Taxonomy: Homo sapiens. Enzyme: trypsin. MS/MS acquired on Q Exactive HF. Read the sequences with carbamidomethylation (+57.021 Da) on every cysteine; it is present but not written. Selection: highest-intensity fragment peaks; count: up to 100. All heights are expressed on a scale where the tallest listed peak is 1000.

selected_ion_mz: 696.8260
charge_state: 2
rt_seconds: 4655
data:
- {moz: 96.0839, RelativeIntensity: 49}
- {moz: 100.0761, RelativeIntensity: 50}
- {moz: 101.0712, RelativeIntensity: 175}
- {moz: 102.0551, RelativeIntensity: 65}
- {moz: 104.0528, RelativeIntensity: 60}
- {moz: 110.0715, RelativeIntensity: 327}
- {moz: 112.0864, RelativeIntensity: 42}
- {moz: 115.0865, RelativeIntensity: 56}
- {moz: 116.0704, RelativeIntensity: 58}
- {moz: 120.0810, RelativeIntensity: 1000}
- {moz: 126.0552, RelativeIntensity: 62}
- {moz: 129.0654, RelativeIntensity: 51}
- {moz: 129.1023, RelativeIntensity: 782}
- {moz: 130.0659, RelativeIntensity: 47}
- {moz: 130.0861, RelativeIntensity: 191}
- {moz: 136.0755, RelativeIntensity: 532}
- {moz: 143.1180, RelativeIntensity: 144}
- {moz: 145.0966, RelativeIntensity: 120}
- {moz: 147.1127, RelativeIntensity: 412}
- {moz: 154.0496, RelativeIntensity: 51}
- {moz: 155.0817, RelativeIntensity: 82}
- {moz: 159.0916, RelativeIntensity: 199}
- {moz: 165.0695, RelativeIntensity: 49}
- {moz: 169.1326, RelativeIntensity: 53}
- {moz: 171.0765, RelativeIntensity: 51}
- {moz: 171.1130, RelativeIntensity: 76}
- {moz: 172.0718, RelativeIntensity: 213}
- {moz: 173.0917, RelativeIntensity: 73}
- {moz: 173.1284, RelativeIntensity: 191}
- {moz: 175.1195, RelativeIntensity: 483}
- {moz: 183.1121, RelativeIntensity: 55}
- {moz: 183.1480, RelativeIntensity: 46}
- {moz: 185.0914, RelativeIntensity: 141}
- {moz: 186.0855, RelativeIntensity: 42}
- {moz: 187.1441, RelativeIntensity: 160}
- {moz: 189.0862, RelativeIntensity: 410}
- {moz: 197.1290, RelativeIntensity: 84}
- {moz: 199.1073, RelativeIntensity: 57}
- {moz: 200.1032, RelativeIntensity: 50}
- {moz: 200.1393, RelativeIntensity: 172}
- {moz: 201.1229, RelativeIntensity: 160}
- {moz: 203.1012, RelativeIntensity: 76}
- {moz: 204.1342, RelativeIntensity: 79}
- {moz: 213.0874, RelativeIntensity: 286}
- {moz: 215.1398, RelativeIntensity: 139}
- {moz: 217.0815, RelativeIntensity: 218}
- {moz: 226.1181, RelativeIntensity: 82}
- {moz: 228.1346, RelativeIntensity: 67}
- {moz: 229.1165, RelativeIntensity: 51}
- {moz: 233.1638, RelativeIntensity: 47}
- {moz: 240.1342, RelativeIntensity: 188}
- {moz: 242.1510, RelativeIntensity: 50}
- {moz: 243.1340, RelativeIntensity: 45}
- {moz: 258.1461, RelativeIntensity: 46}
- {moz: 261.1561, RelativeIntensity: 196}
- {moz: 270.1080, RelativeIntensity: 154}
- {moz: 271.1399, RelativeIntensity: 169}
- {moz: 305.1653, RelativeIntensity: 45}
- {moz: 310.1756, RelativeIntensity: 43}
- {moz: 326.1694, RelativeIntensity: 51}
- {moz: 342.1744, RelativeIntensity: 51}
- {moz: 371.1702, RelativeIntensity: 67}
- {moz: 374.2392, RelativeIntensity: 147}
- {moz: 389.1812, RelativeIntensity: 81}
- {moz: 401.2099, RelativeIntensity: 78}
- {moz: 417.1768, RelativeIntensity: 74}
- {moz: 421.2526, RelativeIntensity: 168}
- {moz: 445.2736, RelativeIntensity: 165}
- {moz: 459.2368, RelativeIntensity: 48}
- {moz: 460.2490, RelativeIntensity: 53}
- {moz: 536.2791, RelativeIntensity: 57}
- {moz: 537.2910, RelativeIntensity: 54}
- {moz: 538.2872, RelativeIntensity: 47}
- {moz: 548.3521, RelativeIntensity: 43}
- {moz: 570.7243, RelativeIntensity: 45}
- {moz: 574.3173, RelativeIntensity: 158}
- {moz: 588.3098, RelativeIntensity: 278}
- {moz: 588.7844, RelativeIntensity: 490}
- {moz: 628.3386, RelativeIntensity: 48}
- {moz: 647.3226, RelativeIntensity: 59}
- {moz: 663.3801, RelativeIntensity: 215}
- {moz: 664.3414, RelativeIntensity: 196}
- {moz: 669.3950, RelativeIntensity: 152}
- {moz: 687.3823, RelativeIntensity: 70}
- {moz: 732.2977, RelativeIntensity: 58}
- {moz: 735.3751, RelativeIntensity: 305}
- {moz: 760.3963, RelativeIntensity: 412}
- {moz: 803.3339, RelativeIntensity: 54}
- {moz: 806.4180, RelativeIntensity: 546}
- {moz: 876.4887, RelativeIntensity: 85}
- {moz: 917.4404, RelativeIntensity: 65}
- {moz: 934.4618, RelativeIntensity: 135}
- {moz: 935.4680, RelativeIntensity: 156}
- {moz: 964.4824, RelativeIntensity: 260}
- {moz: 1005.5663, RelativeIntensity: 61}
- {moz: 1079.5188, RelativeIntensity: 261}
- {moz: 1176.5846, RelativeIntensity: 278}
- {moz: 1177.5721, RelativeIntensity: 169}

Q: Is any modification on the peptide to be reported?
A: No, none.

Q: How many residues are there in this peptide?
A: The peptide is 13 residues long.

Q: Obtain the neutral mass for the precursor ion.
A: 1391.637 Da, calculated as (m/z − 1.00728) × 2.

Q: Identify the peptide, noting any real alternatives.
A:
* SEPDGFWEALGGK (confidence 0.99)

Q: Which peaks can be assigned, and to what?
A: 102.0551 [Imm-E] | 120.0810 [Imm-F] | 129.1023 [y1-H2O] | 130.0861 [y1-NH3] | 147.1127 [y1] | 159.0916 [Imm-W] | 189.0862 [a2] | 204.1342 [y2] | 217.0815 [b2] | 228.1346 [int LGG] | 242.1510 [int ALG] | 261.1561 [y3] | 270.1080 [int PDG] | 374.2392 [y4] | 417.1768 [int PDGF] | 445.2736 [y5] | 574.3173 [y6] | 588.7844 [y11^2] | 732.2977 [int PDGFWE] | 760.3963 [y7] | 964.4824 [y9] | 1079.5188 [y10] | 1176.5846 [y11]